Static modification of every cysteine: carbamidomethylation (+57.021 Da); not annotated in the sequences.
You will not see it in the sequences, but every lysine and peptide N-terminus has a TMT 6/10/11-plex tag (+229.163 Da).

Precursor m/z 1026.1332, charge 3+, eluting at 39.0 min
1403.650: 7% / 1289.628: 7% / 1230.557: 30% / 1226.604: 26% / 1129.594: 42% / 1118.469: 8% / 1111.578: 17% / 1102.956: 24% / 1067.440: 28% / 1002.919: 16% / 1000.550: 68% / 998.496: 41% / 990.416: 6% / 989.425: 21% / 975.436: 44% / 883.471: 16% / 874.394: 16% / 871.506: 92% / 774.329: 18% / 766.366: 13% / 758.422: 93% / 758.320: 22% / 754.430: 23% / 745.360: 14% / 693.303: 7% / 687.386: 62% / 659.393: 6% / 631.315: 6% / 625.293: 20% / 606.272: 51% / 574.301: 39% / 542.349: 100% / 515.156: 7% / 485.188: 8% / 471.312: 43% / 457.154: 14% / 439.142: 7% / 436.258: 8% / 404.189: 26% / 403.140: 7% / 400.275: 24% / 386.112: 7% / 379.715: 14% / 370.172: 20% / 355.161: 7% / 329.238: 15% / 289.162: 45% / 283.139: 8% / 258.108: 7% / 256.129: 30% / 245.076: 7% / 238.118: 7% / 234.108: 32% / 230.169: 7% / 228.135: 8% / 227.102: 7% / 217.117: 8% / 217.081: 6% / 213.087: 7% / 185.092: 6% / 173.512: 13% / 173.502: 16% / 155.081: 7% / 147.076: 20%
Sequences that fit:
* DQTIALEECNQEGEPGTPANSPSSTSQ [0.99]
Chemical formula: C121[13C]4H199N34[15N]O53S; Intensity explained: 51%; Backbone bonds with an ion: 13 of 26; Protein match: Immunoglobulin superfamily member 1 (IGSF1, Q8N6C5); Position in protein: 1300-1326
Fragment matches:
y1 147.076
internal PG 155.081
internal SP 185.092
y2-NH3 217.081
internal EP 227.102
cleaved tag 230.169
y2 234.108
internal PGT-H2O 238.118
internal PGT 256.129
internal QE 258.108
internal PAN 283.139
internal PANS 370.172
internal CNQ 403.140
b3 574.301
y6 606.272
a4 659.393
b4 687.386
y7 693.303
b5 758.422
b6 871.506
y10 975.436
b7 1000.550
b8-H2O 1111.578
b8 1129.594
y13 1230.557
b9 1289.628

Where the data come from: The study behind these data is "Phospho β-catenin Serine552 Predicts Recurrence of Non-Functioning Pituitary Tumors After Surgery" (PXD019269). Sample species: Homo sapiens. Sample conditions: material: pituitary tumour tissue; clinical group: non-functioning pituitary tumour; extract: TiO2 phosphopeptide enrichment; tmt channels: non-invasive/non-recurrent (126), invasive (127, 129), recurrent (130); fraction: bRPLC fraction 1. Enzyme used for proteolysis: trypsin. For these measurements the instrument was LTQ Orbitrap and fragmentation was done by HCD.